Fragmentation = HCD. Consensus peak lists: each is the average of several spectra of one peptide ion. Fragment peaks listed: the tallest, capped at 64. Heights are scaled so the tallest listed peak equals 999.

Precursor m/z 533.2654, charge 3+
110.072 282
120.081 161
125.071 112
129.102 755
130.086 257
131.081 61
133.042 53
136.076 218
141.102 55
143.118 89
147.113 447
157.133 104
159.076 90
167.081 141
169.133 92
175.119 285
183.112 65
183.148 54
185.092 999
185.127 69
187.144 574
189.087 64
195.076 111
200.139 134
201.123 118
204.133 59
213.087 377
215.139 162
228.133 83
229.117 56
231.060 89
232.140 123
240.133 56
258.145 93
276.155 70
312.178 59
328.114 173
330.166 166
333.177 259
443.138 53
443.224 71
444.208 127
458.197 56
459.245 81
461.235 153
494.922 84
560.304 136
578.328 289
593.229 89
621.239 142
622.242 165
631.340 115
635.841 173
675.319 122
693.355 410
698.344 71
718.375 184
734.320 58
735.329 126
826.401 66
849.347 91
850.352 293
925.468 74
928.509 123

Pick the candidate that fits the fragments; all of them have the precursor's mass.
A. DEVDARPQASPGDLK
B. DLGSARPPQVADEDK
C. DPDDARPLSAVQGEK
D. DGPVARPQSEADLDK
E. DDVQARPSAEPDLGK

The answer is C, DPDDARPLSAVQGEK. Matched b and y ion counts: 1 for A, 3 for B, 14 for C, 2 for D and 4 for E.

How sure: confident, 99%
Assignments: 129.102 -> y1-H2O, 130.086 -> y1-NH3, 131.081 -> int. SA-CO, 147.113 -> y1, 159.076 -> int. SA, 183.112 -> int. LS-H2O, 185.092 -> a2, 195.076 -> b2-H2O, 200.139 -> int. VQ-CO, 201.123 -> int. LS, 213.087 -> b2, 228.133 -> int. VQ, 231.060 -> int. DD, 258.145 -> y2-H2O, 276.155 -> y2, 328.114 -> b3, 333.177 -> y3, 443.138 -> b4, 443.224 -> y4-H2O, 444.208 -> y4-NH3, 458.197 -> int. DDAR, 461.235 -> y4, 494.922 -> y14 3+, 560.304 -> y5, 578.328 -> y11 2+, 631.340 -> y6, 635.841 -> y12 2+, 693.355 -> y13 2+, 718.375 -> y7, 928.509 -> y9